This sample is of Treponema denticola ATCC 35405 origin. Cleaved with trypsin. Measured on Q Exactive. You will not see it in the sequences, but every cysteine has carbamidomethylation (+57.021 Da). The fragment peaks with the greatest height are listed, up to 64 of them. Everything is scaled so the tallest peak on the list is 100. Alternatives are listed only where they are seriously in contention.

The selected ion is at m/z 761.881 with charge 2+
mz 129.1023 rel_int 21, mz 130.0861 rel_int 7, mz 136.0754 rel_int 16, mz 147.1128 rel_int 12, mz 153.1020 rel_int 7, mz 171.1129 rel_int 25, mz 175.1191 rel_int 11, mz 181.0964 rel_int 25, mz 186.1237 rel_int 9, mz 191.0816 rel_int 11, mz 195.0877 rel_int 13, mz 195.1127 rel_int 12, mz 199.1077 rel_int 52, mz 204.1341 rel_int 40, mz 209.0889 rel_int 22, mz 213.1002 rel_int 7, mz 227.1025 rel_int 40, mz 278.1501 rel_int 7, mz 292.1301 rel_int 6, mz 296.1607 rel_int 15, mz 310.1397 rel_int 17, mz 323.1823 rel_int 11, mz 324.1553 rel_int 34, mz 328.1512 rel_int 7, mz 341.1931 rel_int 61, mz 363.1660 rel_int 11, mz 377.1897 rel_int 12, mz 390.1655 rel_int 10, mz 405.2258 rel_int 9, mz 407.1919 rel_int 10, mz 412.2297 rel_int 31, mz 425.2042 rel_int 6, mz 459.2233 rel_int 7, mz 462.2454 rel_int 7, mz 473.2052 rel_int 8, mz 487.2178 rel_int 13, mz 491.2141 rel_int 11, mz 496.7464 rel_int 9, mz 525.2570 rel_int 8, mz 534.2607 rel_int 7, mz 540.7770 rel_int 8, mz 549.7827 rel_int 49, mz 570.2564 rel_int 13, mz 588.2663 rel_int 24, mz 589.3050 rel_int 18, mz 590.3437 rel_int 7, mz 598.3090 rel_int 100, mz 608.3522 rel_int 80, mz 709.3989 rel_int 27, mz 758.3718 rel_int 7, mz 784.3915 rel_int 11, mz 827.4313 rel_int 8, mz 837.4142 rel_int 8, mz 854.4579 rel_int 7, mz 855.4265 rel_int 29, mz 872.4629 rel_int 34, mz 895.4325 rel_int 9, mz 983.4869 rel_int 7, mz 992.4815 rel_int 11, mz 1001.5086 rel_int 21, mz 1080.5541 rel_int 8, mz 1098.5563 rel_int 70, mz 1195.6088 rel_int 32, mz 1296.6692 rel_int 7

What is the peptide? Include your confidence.
EPTPPEYTPVAHGK
Confidence: almost certain

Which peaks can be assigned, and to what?
147.1128 y1, 204.1341 y2, 341.1931 y3, 412.2297 y4, 608.3522 y6, 709.3989 y7, 872.4629 y8, 1001.5086 y9, 1098.5563 y10, 549.7827 y10²⁺, 1195.6088 y11, 598.3090 y11²⁺, 1296.6692 y12, 227.1025 b2, 328.1512 b3, 425.2042 b4, 129.1023 y1-H2O, 130.0861 y1-NH3, 186.1237 y2-H2O, 323.1823 y3-H2O, 854.4579 y8-H2O, 983.4869 y9-H2O, 1080.5541 y10-H2O, 540.7770 y10-H2O²⁺, 589.3050 y11-H2O²⁺, 310.1397 b3-H2O, 407.1919 b4-H2O, 199.1077 a2, 171.1129 int. VA, 195.0877 int. HG, 195.1127 int. PP, 278.1501 int. PTP-H2O, 296.1607 int. PTP, 324.1553 int. PPE, 390.1655 int. PEY, 405.2258 int. PVAH, 462.2454 int. PVAHG, 487.2178 int. PPEY, 491.2141 int. PEYT, 588.2663 int. PPEYT, 136.0754 imm Y

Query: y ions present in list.
y1, y2, y3, y4, y6, y7, y8, y9, y10, y11 and y12.

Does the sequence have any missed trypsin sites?
No, none.

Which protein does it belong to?
Conserved domain protein (TDE_2737, Q73J39), residues 46 to 59.